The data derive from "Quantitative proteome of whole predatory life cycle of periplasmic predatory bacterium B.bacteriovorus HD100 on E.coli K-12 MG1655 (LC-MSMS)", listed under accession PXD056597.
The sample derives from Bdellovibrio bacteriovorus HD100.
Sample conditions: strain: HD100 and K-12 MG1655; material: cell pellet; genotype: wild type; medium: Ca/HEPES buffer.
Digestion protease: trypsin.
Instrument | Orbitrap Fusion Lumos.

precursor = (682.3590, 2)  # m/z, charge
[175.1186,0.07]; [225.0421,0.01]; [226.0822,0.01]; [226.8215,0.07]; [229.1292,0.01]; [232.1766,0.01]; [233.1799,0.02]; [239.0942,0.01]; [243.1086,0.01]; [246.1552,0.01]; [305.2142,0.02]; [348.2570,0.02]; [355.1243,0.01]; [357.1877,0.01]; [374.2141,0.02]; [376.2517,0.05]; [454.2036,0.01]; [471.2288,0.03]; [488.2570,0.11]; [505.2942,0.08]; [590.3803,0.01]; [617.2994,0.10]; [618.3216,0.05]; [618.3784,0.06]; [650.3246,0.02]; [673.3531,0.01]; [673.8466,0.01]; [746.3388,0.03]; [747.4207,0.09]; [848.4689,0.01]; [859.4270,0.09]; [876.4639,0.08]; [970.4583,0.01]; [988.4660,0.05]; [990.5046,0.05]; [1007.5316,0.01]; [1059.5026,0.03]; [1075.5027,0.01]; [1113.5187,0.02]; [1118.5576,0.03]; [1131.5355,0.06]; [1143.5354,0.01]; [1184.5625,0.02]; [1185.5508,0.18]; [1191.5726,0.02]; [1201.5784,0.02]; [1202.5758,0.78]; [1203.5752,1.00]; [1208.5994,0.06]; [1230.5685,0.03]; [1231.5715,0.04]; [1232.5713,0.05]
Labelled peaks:
y1 +R	175.1186
y2 +A	246.1552
y3 +Q	374.2141
y4 +N	488.2570
y5 +E	617.2994
y6 +E	746.3388
y7 +I	859.4270
y8 +E	988.4660
b1 +(tmtpro)-A	376.2517
b2 +E	505.2942
b3 +I	618.3784
b4 +E	747.4207
b5 +E	876.4639
b6 +N	990.5046
b7 +Q	1118.5576
y2-NH3	229.1292
y3-NH3	357.1877
y4-NH3	471.2288
y8-H2O	970.4583
a1	348.2570
a3	590.3803
a5	848.4689
precursor-H2O++	673.3531
precursor-NH3++	673.8466
intact tag	305.2142
Interpretation: (tmtpro)-AEIEENQAR (99%)
Formula: C50[13C]7H95N15[15N]2O21; Calculated monoisotopic mass: 1362.7064 Da; Mass error: -2.2 ppm; Cleavages seen: 8 of 8; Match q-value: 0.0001; Organism: Bdellovibrio bacteriovorus; Residues whose order the peaks leave open: none